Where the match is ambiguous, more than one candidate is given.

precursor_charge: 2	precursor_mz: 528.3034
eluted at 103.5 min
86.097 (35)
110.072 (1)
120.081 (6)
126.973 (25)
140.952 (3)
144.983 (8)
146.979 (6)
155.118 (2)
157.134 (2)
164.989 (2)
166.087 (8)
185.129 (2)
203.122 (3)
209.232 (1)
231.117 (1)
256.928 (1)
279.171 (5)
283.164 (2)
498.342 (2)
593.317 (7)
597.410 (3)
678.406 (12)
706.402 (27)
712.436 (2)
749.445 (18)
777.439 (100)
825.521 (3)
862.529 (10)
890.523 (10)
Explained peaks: [(166.09, "y1 +F"), (279.17, "y2 +I"), (593.32, "b5"), (706.40, "b6 +L"), (777.44, "b7 +A"), (890.52, "b8 +I"), (678.41, "a6"), (749.45, "a7"), (862.53, "a8"), (157.13, "internal LA-CO"), (185.13, "internal LA"), (86.10, "imm(L/I)"), (110.07, "imm(H)"), (120.08, "imm(F)")]
Peptide: HREGLLAIF, probability 0.99
Formula: C49H78N14O12
Calculated monoisotopic mass: 1054.5924 Da
Mass error: -0.1 ppm
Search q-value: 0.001
Another precursor seems to contribute: VMLDVPIRL, 2+, precursor 528.32. Ions: b2 231.12, y4 498.34, y5 597.41, y6 712.44, y7 825.52

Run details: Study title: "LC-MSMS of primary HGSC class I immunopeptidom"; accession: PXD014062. Sampled organism(s): Homo sapiens. Tumor homogenized in CHAPS lysis buffer; MHC class I peptides immunoprecipitated with W6/32 antibody beads, dried; nano-LC C18 56-min gradient on Q Exactive HF, data-dependent top-20 MS/MS. Sample details: material: ovarian tumor tissue; clinical group: high-grade serous ovarian carcinoma; extract: MHC class I immunoprecipitated peptides (W6/32). Digestion protocol: none (no protease). Run on Q Exactive HF.